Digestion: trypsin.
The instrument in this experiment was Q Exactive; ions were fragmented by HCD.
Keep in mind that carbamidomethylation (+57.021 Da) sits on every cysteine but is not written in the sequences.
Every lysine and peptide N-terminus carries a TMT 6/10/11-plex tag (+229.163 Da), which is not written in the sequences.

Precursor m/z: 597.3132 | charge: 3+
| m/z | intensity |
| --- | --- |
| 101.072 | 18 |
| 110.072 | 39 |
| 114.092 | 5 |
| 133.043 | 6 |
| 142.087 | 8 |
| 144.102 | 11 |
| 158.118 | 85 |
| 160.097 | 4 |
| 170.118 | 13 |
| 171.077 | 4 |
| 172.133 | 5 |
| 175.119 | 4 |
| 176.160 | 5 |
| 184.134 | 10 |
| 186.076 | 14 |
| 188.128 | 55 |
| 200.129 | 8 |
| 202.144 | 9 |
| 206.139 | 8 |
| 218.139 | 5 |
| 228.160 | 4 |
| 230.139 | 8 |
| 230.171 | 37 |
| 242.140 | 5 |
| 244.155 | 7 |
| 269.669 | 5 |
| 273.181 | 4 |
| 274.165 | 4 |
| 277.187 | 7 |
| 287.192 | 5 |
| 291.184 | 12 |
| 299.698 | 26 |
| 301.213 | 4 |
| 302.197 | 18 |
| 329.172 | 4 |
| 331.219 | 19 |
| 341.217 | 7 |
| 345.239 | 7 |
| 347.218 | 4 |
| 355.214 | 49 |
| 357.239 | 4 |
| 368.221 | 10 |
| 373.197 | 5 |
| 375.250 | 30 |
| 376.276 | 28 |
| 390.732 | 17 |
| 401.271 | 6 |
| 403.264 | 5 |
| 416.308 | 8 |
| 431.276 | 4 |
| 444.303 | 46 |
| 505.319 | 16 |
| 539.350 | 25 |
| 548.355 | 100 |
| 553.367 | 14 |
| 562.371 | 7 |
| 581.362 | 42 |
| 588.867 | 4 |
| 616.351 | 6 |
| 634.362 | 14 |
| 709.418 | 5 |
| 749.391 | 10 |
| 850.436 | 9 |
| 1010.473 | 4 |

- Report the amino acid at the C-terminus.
  Lysine, K.

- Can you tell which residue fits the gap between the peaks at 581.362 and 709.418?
  It works out to 128.056, which fits glutamine (Q) (residue mass 128.059).

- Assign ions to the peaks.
  imm(Q) at 101.072; imm(H) at 110.072; imm(C(cam)) at 133.043; whole tag at 230.171; y2-H2O^2 at 244.155; b3^2 at 291.184; b1 at 331.219; b4^2 at 355.214; y1 at 376.276; b5^2 at 390.732; a2 at 416.308; b2 at 444.303; y2 at 505.319; a3 at 553.367; b3 at 581.362; y3-H2O at 616.351; y3 at 634.362; b4 at 709.418; y4 at 749.391; y5 at 850.436; y6 at 1010.473

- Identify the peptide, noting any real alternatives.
  TLHQACTDEEK
Confidence: secure, 99%
Also possible: none in contention

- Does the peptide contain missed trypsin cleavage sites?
  Missed cleavages: none.

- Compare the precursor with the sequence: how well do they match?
  Calc. m/z 597.3100, error +5.3 ppm.

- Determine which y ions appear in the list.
  y1, y2, y3, y4, y5 and y6.

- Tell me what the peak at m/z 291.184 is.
  m/z 291.184 is b3^2: the first 3 residues (TLH), charge 2+.